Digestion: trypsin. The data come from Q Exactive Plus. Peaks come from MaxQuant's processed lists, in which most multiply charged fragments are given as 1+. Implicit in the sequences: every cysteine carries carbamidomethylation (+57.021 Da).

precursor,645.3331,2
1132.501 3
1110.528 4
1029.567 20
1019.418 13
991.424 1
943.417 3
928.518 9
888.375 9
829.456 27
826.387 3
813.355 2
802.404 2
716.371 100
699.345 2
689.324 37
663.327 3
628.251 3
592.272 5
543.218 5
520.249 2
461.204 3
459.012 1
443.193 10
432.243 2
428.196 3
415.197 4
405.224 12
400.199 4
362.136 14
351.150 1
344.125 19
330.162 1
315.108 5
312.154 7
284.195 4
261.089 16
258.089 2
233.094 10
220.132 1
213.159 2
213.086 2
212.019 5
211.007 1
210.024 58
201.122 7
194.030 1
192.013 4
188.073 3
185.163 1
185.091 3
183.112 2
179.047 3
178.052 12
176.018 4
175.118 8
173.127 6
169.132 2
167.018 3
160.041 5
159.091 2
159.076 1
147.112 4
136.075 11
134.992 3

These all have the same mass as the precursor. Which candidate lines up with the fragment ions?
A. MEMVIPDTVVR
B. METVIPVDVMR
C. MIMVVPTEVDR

Selected: B, METVIPVDVMR. The b and y ion matches total 3 for A, 10 for B and 2 for C.

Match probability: 0.99
Explained peaks:
  173.127 int TV-CO
  175.118 y1
  183.112 int TV-H2O
  185.163 int VI-CO
  201.122 int TV
  213.159 int VI
  233.094 a2
  261.089 b2
  312.154 int PVD
  330.162 int ETV
  344.125 b3-H2O
  362.136 b3
  405.224 y3
  443.193 b4-H2O
  461.204 b4
  520.249 y4
  699.345 y6-NH3
  716.371 y6
  829.456 y7
  928.518 y8
  1029.567 y9